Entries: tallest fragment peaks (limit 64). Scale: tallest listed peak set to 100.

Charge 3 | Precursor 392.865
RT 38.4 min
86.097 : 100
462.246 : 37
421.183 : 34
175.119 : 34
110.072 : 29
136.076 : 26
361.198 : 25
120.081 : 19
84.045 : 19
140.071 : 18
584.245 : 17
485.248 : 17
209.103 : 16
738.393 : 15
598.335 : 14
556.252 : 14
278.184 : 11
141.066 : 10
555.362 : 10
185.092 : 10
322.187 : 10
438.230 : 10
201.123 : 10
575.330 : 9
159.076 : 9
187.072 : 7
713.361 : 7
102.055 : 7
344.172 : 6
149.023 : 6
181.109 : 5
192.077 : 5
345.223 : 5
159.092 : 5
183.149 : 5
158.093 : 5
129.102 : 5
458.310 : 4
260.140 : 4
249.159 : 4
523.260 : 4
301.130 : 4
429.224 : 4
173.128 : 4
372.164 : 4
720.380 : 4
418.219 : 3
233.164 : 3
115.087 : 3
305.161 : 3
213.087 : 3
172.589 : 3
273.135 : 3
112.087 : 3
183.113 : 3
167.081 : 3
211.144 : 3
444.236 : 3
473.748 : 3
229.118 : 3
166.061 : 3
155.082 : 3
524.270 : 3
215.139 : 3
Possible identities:
1) ETAHYLTWR (0.99)
Modifications: none | Calculated monoisotopic mass: 1175.5724 Da | Bonds covered: 8 of 8 | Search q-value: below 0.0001 | Protein: Antibiotic biosynthesis monooxygenase family protein (MXAN_2882, Q1D8D0) | Organism: Myxococcus xanthus | Observed mass: 1175.573 Da | Residues the ladder does not order: none
Peak labels:
y1 175.119
y2 361.198
y3 462.246
y4 575.330
y5 738.393
y6 2+ 438.230
y7 2+ 473.748
y8 2+ 524.270
y1-NH3 158.093
y2-NH3 344.172
y2-NH3 2+ 172.589
y3-H2O 444.236
y5-H2O 720.380
y6-H2O 2+ 429.224
b2-H2O 213.087
b4-H2O 421.183
b5-H2O 584.245
a1 102.055
int. AH-CO 181.109
int. AH 209.103
int. LT 215.139
int. HY-CO 273.135
int. HY 301.130
int. AHY 372.164
int. AHYL 485.248
immonium E-H2O 84.045
immonium L/I 86.097
immonium H 110.072
immonium R-NH3 112.087
immonium Y 136.076
immonium W 159.092

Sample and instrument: Sample organism: Myxococcus xanthus DK 1622. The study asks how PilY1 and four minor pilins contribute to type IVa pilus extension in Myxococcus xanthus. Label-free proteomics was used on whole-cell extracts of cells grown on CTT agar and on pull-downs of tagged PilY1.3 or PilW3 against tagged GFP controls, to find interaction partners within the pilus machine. Experimental condition: strain: DK1622 derivative. Digestion enzyme: trypsin. Note that the instrument was Q Exactive.